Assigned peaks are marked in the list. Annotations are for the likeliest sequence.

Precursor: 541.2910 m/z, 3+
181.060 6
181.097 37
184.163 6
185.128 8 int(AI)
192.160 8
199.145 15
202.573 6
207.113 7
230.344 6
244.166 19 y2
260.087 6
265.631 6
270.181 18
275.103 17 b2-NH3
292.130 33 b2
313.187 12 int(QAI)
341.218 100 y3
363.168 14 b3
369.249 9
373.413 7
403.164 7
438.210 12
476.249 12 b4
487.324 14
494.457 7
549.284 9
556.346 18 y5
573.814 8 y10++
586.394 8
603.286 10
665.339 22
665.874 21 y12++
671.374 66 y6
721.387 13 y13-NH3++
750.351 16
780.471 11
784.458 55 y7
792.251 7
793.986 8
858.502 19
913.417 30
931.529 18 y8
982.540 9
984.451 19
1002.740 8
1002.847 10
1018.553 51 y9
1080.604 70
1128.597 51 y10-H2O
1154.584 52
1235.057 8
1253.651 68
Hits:
* YQAIQSFLDSKPPK (confidence 99%)
Mods: none | Chemical formula: C75H116N18O22 | Calculated monoisotopic mass: 1620.8512 Da | Mass error: +0.0 ppm | Bond coverage: 10 of 13 | Protein match: Urea amidolyase (DUR1,2, P32528) | Measured neutral mass: 1620.851 Da | Residues the ladder does not order: Y1-Q2, S10-K11, P13-K14

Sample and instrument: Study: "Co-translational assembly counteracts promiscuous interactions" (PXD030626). organism=Saccharomyces cerevisiae. Conditions of this sample: material: affinity pull-down eluate. Peptides were produced with trypsin as the protease. Instrument: Orbitrap Fusion Lumos. The peak lists were processed by MaxQuant, which moves fragments of known charge to their 1+ m/z.